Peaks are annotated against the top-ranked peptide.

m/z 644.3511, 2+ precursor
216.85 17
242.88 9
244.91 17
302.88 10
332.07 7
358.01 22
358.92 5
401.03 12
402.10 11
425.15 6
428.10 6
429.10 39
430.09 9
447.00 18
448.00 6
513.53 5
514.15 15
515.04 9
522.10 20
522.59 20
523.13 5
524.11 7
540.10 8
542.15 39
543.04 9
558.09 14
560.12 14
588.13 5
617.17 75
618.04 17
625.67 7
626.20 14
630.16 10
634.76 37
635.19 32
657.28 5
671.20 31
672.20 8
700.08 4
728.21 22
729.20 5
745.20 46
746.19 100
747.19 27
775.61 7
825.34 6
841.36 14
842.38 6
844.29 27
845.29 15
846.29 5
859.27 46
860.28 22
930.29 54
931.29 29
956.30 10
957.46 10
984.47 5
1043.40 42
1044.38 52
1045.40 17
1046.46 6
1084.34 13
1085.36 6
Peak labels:
- y4, 332.07
- y5 +D, 447.00
- y6 +I, 560.12
- y7 +G, 617.17
- y8 +E, 746.19
- y9 +I, 859.27
- y10 +A, 930.29
- y11 +I, 1043.40
- y11++, 522.59
- b2 +ML, 244.91
- b3 +I, 358.01
- b4 +A, 429.10
- b5 +I, 542.15
- b6 +E, 671.20
- b7 +G, 728.21
- b8 +I, 841.36
- b9 +D, 956.30
- b11 +GA, 1084.34
- b5-H2O, 524.11
- a2, 216.85
- a4, 401.03
- a5, 514.15
- p-H2O++, 635.19
- b3 13C, 358.92
- b4 13C, 430.09
- y5 13C, 448.00
- b5 13C, 543.04
- y7 13C, 618.04
- b6 13C, 672.20
- y8 13C, 747.19
- b8 13C, 842.38
- y9 13C, 860.28
- y10 13C, 931.29
- b11 13C, 1085.36
Sequences that fit:
1. MLIAIEGIDGAGK 0.99
Mods: none
Monoisotopic mass: 1286.6904 Da
Share of listed intensity explained: 68%
Bond coverage: 9 of 12
Neutral mass: 1286.688 Da
Order taken from the database: M1-L2, G10-A11, G12-K13

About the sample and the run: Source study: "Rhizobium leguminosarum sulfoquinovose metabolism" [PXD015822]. Species: Rhizobium cf. leguminosarum. The sample: material: whole cell lysate; treatment: sulfoquinovose. Digestion protease: trypsin. Setup: LTQ Orbitrap Elite, CID. Fragments were measured at unit resolution, so match them within 0.5 m/z.